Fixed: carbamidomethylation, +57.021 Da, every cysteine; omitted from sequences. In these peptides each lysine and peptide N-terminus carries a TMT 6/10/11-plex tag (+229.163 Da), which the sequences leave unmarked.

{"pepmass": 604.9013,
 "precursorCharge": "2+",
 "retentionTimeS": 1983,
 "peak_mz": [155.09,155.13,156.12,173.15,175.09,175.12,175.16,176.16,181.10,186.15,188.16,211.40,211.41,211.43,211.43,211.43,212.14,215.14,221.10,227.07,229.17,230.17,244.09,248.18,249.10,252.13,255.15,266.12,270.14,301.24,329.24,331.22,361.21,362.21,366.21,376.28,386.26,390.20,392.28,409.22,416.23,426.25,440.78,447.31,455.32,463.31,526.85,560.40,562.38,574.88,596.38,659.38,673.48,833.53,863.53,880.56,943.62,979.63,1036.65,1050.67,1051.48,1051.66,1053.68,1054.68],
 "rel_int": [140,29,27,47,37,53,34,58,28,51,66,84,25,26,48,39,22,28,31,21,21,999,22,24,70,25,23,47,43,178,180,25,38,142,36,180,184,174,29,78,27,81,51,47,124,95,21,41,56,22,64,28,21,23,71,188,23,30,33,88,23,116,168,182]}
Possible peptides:
  VPKPGPR: 0.80
Measured neutral mass: 1207.788 Da
Ions assigned:
230.17,whole tag
880.56,y6
329.24,b1
301.24,a1
426.25,y4
409.22,y4-NH3
863.53,y6-NH3
596.38,parent-NH3^2
175.12,y1
440.78,y6^2
255.15,y2-NH3

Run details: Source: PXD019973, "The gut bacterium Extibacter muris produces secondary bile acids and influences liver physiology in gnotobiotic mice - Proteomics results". The biological material was derived from Mus musculus. Sample details: material: liver. Digested with trypsin. What were the spectra measured on? Q Exactive HF.